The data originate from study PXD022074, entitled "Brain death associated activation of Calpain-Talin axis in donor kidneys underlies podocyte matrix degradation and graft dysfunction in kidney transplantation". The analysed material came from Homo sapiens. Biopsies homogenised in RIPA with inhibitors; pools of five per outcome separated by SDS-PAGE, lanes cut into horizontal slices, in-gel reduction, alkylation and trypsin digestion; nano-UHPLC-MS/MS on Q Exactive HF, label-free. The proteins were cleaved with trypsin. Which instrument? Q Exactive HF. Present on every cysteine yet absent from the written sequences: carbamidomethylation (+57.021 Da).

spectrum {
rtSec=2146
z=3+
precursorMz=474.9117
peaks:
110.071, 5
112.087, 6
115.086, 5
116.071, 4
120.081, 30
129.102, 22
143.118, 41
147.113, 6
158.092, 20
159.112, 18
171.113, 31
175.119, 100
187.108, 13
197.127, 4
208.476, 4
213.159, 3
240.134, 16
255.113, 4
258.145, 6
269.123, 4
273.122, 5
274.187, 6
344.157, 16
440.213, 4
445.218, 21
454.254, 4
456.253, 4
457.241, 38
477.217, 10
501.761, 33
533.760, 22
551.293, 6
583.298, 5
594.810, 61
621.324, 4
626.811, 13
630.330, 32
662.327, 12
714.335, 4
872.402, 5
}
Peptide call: VASVLGTMEM[Oxidation]GRR [uncertain]; or VASVLGTM[Oxidation]EMGRR [uncertain]
Precursor neutral mass: 1421.713 Da
Fragment ions, taking the likeliest candidate: 175.119 [y1+], 477.217 [y8++], 533.760 [y9++], 583.298 [y10++], 626.811 [y11++], 662.327 [y12++], 171.113 [b2+], 258.145 [b3+], 158.092 [y1-NH3+], 445.218 [y8-CH4SO++], 501.761 [y9-CH4SO++], 551.293 [y10-CH4SO++], 594.810 [y11-CH4SO++], 630.330 [y12-CH4SO++], 240.134 [b3-H2O+], 143.118 [a2+], 159.112 [SV-CO internal], 187.108 [SV internal], 213.159 [VL internal], 112.087 [immonium R-NH3]